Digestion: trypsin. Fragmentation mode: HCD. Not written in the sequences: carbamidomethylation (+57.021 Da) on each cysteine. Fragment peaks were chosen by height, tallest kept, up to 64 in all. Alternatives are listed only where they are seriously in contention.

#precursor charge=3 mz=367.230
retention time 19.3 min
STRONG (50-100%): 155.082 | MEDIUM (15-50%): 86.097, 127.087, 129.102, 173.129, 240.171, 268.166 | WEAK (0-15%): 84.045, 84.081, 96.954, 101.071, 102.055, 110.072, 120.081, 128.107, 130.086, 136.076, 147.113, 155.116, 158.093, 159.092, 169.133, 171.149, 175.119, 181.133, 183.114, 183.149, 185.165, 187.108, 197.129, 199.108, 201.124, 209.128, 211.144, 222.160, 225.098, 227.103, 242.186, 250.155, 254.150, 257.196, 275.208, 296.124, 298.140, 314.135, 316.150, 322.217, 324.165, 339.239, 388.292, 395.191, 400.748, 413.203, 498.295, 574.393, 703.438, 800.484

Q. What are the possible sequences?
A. TVVPESVLKK - very high

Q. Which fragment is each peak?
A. immonium L/I 86.097, a(2) 173.129, y(1)-H2O 129.102, immonium K-NH3 84.081, b(2) 201.124, immonium E-H2O 84.045, y(1) 147.113, y(7)^2+ 400.748, y(1)-NH3 130.086, immonium E 102.055, y(2) 275.208, internal-PES 314.135, y(6) 703.438, y(5) 574.393, internal-VPES 413.203, y(7) 800.484, y(3) 388.292, internal-PES-H2O 296.124, b(2)-H2O 183.114, internal-ESV-H2O 298.140, internal-ESV 316.150, y(2)-H2O 257.196

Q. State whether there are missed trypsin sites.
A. n = 1; after K9.

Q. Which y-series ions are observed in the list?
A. y1, y2, y3, y5, y6 and y7.

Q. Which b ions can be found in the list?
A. b2.

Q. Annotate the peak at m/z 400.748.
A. The ion y(7)^2+ accounts for m/z 400.748: the last 7 residues (PESVLKK), charge 2+.